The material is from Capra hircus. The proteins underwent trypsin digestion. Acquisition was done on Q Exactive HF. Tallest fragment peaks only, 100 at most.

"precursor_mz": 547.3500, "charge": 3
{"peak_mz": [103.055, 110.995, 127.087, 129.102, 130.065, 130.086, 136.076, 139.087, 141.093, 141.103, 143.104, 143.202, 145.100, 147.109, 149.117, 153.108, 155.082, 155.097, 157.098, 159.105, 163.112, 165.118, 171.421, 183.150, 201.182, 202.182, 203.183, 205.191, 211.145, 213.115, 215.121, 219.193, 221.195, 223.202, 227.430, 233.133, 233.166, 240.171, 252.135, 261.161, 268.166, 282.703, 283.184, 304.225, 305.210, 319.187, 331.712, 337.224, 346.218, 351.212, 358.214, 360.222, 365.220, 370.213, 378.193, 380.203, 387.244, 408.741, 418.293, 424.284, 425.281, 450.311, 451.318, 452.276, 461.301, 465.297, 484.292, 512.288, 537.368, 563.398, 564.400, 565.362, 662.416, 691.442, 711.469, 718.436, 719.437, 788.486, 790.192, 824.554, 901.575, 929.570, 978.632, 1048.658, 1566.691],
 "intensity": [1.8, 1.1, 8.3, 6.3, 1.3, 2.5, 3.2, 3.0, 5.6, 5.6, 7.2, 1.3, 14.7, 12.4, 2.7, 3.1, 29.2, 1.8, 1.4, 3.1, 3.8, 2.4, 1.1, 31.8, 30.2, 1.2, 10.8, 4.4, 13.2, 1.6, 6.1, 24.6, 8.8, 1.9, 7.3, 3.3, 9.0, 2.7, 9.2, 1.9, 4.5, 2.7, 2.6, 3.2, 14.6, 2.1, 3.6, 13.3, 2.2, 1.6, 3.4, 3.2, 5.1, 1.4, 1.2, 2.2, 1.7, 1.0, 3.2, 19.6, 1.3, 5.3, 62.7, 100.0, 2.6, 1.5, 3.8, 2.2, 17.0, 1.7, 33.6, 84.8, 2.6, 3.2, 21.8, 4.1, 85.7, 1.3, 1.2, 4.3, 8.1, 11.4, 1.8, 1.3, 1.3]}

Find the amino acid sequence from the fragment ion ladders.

From precursor m/z 547.3500 and charge 3+, the neutral mass comes to 1639.028 Da.

y ions: C-terminus first, starting mass water plus a proton (19.018):
y1 451.318: +432.300 = K(+304.21)
y2 564.400: +113.082 = L/I
y3 711.469: +147.069 = F
y4 824.554: +113.085 = L/I
y6 978.632: +154.078 = a mass that would fit G + P
The gap from the last y ion to the whole peptide (MH+) is 661.40, which corresponds to an open gap

b series | from N-terminus | start H+ (1.007):
b1 452.276: +451.269 = F with the terminal +304.21
b2 565.362: +113.086 = L/I
b3 662.416: +97.054 = P
b4 719.437: +57.021 = G
b6 929.570: +210.133 = a mass that would fit L/I + P
Mass difference, last b ion to MH+ minus H2O: 692.45 = an open gap

b 719.437 plus y 824.554 differs from the neutral mass plus two protons by 97.05 = P

Record: peptide (itraq8)-FLPGPLFLK(itraq8), matched; mass 1639.032 Da, calculated. The steps do not tell L from I, so the letters chosen there are not shown by the ladders.

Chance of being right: 99%
Fragment matches: internal PG-CO = 127.087, internal PG = 155.082, internal LP-CO = 183.150, internal LP = 211.145, internal PGP = 252.135, internal LPG = 268.166, y2(2+) = 282.703, cleaved tag = 305.210, internal PLF = 358.214, a1 = 424.284, y1 = 451.318, b1 = 452.276, y5(2+) = 461.301, internal PGPLF = 512.288, a2 = 537.368, y2 = 564.400, b2 = 565.362, b3 = 662.416, a4 = 691.442, y3 = 711.469, b4 = 719.437, y4 = 824.554, a6 = 901.575, b6 = 929.570, y6 = 978.632